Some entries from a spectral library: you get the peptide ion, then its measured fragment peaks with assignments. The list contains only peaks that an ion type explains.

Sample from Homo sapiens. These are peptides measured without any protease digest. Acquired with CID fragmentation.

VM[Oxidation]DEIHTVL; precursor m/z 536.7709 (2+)
247.111,"8" b2
412.683,"29" b7-H2O++
421.690,"21" b7++
462.218,"76" b8-H2O++
471.230,"100" b8++
487.235,"6" y8++
491.182,"8" b4
504.770,"17" p-CH4SO++
677.323,"5" b6-CH4SO
741.323,"9" b6
808.420,"16" y7-H2O
824.362,"8" b7-H2O
826.429,"29" y7
842.380,"19" b7
941.450,"24" b8
Assignment confidence: high, 99%